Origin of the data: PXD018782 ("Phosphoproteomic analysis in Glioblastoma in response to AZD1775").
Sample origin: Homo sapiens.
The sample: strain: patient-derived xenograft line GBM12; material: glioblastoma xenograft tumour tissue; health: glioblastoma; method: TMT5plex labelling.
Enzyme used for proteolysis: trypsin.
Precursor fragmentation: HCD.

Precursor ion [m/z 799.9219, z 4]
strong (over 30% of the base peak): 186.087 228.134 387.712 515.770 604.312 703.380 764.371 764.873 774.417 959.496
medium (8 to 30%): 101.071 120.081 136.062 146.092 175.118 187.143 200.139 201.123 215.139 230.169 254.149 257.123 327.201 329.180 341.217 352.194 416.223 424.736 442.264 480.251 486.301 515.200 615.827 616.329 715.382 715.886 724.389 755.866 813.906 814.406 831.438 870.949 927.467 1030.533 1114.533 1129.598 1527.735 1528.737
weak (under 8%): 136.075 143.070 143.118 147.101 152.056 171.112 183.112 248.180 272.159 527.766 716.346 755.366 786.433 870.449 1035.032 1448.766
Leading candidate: [TMT6plex]-ASTDVAGQAVTINLVPTEEQAK[TMT6plex]PY[Phospho]R
Probability correct: 0.99
Alternative assignments: n/a
Mods: a TMT 6/10/11-plex tag on the N-terminus, a TMT 6/10/11-plex tag on K22 and phosphorylation on Y24
Monoisotopic mass: 3195.6583 Da
Mass error: +0.1 ppm
Matched intensity: 66%
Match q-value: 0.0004
Neutral mass: 3195.658 Da
Residues the ladder does not order: A1-D4, T11-I12, P16-K22, P23-Y24
Fragment ions:
764.873: y(10)++ M+1
703.380: b(5)
604.312: b(4)
764.371: y(10)++
774.417: b(6)
228.134: internal-VAG
959.496: b(8)
257.123: internal-AGQ
831.438: b(7)
329.180: internal-TIN
814.406: y(11)++ M+1
1528.737: y(10) M+1
515.200: y(3)
813.906: y(11)++
1527.735: y(10)
1030.533: b(9)
230.169: whole tag
175.118: y(1)
442.264: internal-TINL
927.467: y(13)++
327.201: internal-NLV
254.149: internal-AVT-H2O
341.217: internal-INL
101.071: Q immonium
1129.598: b(10)
755.866: y(10)-H2O++ M+1
870.949: y(12)++ M+1
755.366: y(10)-H2O++
136.075: Y immonium
870.449: y(12)++
272.159: internal-AVT
527.766: y(6)-NH3++